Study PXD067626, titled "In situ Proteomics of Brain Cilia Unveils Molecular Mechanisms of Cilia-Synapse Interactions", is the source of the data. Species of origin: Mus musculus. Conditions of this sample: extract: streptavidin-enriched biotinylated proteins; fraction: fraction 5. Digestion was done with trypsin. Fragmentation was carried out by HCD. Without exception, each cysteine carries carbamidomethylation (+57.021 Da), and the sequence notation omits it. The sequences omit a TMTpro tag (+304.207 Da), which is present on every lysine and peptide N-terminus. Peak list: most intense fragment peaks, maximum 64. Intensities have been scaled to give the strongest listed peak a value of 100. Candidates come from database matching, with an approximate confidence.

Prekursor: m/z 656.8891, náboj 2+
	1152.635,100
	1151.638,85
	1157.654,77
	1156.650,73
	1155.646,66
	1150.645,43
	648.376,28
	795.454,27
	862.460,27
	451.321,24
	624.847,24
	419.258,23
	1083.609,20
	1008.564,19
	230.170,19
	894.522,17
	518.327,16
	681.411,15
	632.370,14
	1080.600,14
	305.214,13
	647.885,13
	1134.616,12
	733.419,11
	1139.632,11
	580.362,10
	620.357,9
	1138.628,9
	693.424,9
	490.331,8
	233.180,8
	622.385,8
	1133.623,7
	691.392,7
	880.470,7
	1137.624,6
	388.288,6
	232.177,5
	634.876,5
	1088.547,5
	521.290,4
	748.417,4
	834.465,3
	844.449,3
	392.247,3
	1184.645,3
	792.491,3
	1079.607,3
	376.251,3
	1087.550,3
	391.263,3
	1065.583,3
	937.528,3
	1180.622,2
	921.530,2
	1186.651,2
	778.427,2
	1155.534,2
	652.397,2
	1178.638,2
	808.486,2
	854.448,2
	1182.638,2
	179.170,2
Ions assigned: 648.38: precursor-NH3^2, 862.46: b6, 451.32: y1, 305.21: cleaved tag, 647.89: precursor-H2O^2, 620.36: b3, 693.42: y4, 622.39: y3, 691.39: b4, 521.29: b2, 748.42: b5, 834.47: a6, 844.45: b6-H2O, 392.25: b1, 792.49: y5, 921.53: y6
Sequences that fit:
1. SEVAGNK - 90%
Mods: only the fixed ones | Chemical formula: C44[13C]14H99N11[15N]4O18 | Precursor mass error: -0.5 ppm | Intensity explained: 17% | Cleavages seen: 6 of 6 | Protein match: A-kinase anchor protein SPHKAP (Sphkap, Q6NSW3) | Residues: 308-314 | Protein's organism: Mus musculus | Precursor neutral mass: 1311.764 Da